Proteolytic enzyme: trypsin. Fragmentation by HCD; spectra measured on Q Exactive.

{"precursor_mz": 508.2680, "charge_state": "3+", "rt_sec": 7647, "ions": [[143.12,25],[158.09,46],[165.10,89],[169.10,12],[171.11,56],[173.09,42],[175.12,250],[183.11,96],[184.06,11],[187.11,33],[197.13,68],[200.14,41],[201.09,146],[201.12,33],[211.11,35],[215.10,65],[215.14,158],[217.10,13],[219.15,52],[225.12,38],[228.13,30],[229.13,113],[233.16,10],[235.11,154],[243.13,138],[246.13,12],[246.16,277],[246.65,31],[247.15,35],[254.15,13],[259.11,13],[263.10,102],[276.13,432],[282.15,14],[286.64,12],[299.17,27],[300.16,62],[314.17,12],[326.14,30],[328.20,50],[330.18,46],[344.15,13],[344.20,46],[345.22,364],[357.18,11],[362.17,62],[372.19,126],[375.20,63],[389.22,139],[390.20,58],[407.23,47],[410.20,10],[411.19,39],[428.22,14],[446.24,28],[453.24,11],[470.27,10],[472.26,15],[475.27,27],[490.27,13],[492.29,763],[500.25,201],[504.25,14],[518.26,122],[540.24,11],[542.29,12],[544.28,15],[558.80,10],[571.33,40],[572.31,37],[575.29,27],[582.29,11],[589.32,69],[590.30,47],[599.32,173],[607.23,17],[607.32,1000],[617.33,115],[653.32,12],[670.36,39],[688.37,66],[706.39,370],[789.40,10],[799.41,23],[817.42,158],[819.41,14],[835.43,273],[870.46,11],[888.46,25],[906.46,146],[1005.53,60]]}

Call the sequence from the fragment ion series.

For the precursor at m/z 508.2680 in charge state 3+, the neutral mass is 1521.782 Da.

y fragments, read from the C-terminus, starting with one water and one proton (19.018):
y1 175.12: +156.10 = R
y2 246.16: +71.04 = A
y3 345.22: +99.06 = V
y4 492.29: +147.07 = F
y5 607.32: +115.03 = D
y6 706.39: +99.07 = V
y7 835.43: +129.04 = E
y8 906.46: +71.03 = A
y9 1005.53: +99.07 = V
Last y ion to whole peptide (MH+): 517.26 = residues left unassigned

b series, N-terminal residue first, counted from a proton (1.007):
b2 243.13: +242.12 = a gap that may be E + L/I, or K + N (this step gives no order)
b3 390.20: +147.07 = F
b4 518.26: +128.06 = Q
b5 617.33: +99.07 = V
b6 688.37: +71.04 = A

These steps get as far as [gap 242.12]FQVAEVDFVAR, leaving the gaps open.

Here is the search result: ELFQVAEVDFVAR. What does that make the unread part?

242.12 = EL (calculated 242.127)
Calculated mass 1521.783 Da; observed 1521.782 Da.

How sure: 0.99
Annotated peaks: 607.32 is y5; 492.29 is y4; 276.13 is FQ internal; 706.39 is y6; 345.22 is y3; 246.16 is y2; 835.43 is y7; 175.12 is y1; 500.25 is b4-H2O; 599.32 is b5-H2O; 215.14 is a2; 235.11 is DF-CO internal; 201.09 is AE internal; 906.46 is y8; 389.22 is LFQ internal; 243.13 is b2; 372.19 is b3-H2O; 518.26 is b4; 617.33 is b5; 229.13 is y2-NH3; 263.10 is DF internal; 688.37 is b6; 215.10 is VD internal; 375.20 is FQV internal; 300.16 is VAE internal; 362.17 is VDF internal; 1005.53 is y9; 390.20 is b3; 171.11 is VA internal; 219.15 is FV-CO internal; 328.20 is y3-NH3; 158.09 is y1-NH3; 173.09 is AE-CO internal; 200.14 is QV-CO internal; 670.36 is b6-H2O; 225.12 is b2-H2O; 247.15 is FV internal; 187.11 is VD-CO internal; 246.65 is y4^2+; 228.13 is QV internal; 446.24 is FQVA internal; 299.17 is QVA internal; 475.27 is y4-NH3; 143.12 is VA-CO internal; 888.46 is y8-H2O; 282.15 is VAE-H2O internal; 428.22 is QVAE internal